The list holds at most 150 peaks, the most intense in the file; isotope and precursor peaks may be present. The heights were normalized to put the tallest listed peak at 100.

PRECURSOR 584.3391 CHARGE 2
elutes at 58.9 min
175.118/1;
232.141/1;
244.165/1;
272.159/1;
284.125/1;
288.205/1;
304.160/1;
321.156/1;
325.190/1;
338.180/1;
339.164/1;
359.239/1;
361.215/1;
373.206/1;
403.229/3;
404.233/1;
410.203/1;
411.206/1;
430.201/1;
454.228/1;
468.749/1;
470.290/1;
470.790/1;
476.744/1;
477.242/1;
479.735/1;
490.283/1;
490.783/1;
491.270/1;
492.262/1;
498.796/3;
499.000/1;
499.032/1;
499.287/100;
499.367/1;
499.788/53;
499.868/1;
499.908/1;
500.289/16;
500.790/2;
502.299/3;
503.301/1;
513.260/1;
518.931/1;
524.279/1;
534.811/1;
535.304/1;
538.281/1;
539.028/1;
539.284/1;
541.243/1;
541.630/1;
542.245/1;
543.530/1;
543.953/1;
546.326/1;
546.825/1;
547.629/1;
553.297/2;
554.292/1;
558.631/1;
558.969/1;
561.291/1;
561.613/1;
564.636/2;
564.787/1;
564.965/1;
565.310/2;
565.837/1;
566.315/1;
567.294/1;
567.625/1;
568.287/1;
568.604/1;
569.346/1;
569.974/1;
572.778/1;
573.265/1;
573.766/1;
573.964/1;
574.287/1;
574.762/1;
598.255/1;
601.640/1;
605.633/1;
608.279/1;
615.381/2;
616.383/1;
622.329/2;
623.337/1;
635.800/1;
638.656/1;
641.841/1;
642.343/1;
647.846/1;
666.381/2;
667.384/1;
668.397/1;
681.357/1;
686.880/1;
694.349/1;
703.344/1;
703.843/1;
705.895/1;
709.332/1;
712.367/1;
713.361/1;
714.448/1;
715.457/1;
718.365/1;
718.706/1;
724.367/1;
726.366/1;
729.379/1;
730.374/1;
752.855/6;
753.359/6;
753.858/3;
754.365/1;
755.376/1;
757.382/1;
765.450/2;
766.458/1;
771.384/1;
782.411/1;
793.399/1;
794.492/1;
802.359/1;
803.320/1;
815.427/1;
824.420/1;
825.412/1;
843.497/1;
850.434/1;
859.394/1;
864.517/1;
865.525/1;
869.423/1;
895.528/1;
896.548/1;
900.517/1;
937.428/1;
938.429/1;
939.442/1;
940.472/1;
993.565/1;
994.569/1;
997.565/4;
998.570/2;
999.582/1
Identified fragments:
175.12,y1 +R
304.16,y2 +E
403.23,y3 +V
502.30,y4 +V
615.38,y5 +L
714.45,y6 +V
843.50,y7 +Q[Deamidated]
900.52,y8 +G
997.57,y9 +P
499.29,y9(2+)
325.19,b4
454.23,b5 +Q[Deamidated]
553.30,b6 +V
666.38,b7 +L
765.45,b8 +V
864.52,b9 +V
993.57,b10 +E
490.28,y9-H2O(2+)
284.13,internal PGQ[Deamidated]
404.23,y3 13C
490.78,y9-H2O(2+) 13C
499.79,y9(2+) 13C
500.29,y9(2+) 13C2
500.79,y9(2+) 13C3
503.30,y4 13C
616.38,y5 13C
667.38,b7 13C
715.46,y6 13C
766.46,b8 13C
865.53,b9 13C
994.57,b10 13C
998.57,y9 13C
Leading candidate: VAPGQ[Deamidated]VLVVER
Confidence: very likely
Mods: deamidation on Q5; Molecular formula: C52H90N14O16; Mass error: -1.9 ppm; Bonds covered: 9 of 10; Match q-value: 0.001; Neutral mass: 1166.664 Da; Order taken from the database: V1-A2

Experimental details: Protease for the digest: trypsin. MS instrument: LTQ Orbitrap Velos | fragmentation: CID.